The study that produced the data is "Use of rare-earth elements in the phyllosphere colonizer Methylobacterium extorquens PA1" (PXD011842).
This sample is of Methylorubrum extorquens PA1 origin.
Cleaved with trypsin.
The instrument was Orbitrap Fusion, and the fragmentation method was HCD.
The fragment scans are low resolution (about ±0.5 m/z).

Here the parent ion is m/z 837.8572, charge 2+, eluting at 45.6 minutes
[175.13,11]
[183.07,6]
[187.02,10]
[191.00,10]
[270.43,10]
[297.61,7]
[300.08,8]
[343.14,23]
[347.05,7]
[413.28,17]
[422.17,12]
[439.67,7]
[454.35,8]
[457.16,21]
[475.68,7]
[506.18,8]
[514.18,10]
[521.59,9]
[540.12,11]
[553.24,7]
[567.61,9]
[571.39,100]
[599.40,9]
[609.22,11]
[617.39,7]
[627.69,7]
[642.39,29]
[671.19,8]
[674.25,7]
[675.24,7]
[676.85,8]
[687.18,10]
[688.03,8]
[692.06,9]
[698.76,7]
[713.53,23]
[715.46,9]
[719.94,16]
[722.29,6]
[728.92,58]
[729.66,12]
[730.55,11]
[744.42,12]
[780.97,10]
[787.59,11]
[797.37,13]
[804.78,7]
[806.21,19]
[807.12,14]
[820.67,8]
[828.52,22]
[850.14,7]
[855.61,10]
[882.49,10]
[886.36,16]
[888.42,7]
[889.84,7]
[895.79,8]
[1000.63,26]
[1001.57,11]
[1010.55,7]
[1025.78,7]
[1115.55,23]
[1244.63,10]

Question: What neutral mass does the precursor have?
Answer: Evaluating 2 × (m/z − 1.00728) gives 1673.700 Da.

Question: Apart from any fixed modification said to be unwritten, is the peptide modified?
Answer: Nope.

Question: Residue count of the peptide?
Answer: Residue count: 16.

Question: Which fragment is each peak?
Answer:
- 175.13: y1
- 343.14: y3
- 571.39: y5
- 642.39: y6
- 713.53: y7
- 828.52: y8
- 1000.63: y10
- 1115.55: y11
- 1244.63: y12
- 728.92: y14^2
- 675.24: b6
- 553.24: y5-H2O
- 413.28: b4-H2O
- 191.00: a2
- 1001.57: y10 isotope

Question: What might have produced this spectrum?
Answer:
* FAPDEDGDDAAPMPAR - 99%

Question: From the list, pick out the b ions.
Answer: b6.